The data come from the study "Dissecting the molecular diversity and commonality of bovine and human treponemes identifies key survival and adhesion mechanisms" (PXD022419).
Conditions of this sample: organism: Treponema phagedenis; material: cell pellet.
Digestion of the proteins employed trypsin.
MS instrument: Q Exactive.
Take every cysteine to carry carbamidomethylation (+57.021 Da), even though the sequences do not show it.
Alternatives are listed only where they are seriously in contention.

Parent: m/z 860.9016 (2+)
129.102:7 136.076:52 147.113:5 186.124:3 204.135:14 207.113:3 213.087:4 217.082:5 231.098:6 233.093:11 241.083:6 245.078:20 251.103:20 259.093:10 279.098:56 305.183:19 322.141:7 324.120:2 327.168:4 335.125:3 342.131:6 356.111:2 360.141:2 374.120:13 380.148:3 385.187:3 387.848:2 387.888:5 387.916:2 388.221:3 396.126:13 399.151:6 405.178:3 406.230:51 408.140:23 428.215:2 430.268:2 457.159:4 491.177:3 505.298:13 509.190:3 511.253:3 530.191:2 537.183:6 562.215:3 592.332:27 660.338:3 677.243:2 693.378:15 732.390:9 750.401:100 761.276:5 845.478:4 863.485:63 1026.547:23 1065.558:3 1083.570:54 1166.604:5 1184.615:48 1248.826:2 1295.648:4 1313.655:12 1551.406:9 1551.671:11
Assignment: YDEETGYLGTSVTTGK [99%]
Modified residues: none
Chemical formula: C74H113N17O30
Calculated mass: 1719.7839 Da
Precursor mass error: +2.7 ppm
Explained intensity: 87%
Neutral mass: 1719.789 Da
Fragment assignments:
147.113	y1
204.135	y2
305.183	y3
406.230	y4
505.298	y5
592.332	y6
693.378	y7
750.401	y8
863.485	y9
1026.547	y10
1083.570	y11
1184.615	y12
1313.655	y13
279.098	b2
408.140	b3
537.183	b4
129.102	y1-H2O
186.124	y2-H2O
388.221	y4-H2O
732.390	y8-H2O
845.478	y9-H2O
1065.558	y11-H2O
1166.604	y12-H2O
1295.648	y13-H2O
677.243	b6-H2O
251.103	a2
380.148	a3
509.190	a4
213.087	ET-H2O internal
217.082	DE-CO internal
231.098	ET internal
241.083	EE-H2O internal
245.078	DE internal
259.093	EE internal
322.141	TGY internal
342.131	EET-H2O internal
356.111	DEE-H2O internal
360.141	EET internal
374.120	DEE internal
136.076	imm(Y)